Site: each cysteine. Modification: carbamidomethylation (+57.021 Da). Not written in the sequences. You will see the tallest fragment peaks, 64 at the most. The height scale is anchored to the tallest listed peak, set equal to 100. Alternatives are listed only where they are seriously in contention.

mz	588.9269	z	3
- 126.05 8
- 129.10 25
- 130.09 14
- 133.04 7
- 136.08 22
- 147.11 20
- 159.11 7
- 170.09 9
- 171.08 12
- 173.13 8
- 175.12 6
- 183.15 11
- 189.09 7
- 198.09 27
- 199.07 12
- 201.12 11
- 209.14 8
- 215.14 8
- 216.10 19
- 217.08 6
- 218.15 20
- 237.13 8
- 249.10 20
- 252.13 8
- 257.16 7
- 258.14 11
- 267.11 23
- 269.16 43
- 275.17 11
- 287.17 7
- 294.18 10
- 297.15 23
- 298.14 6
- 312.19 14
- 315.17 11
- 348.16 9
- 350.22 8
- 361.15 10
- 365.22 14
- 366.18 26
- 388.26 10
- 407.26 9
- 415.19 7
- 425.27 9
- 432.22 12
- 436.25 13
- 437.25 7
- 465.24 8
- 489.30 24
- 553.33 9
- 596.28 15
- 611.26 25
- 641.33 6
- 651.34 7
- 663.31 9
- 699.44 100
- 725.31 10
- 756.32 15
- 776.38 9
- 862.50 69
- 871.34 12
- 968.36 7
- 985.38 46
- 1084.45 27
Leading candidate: ESVVEHVNDCCAFAK
Confidence: very strong
Mods: only the fixed ones | Error: -1.0 ppm | Cleavages seen: 12 of 14 | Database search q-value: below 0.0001 | Stretches of unproven order: E1-S2, V4-E5
Annotation: y1-H2O 129.10, y1-NH3 130.09, imm C(cam) 133.04, y1 147.11, a2 189.09, b2-H2O 199.07, y2-NH3 201.12, b2 217.08, y2 218.15, b3-H2O 298.14, internal VEH-H2O 348.16, y3 365.22, internal VEH 366.18, y4 436.25, internal VVEH 465.24, y5 596.28, y10++ 611.26, b6-H2O 663.31, y12++ 725.31, y6 756.32, y7 871.34, y8-NH3 968.36, y8 985.38, y9 1084.45

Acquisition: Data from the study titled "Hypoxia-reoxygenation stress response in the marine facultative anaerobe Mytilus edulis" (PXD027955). Species of origin: Mytilus edulis. Conditions of this sample: material: digestive gland mitochondria; extract: phosphoprotein enrichment; treatment: normoxic control. Proteins were digested with trypsin. Data acquired on Q Exactive.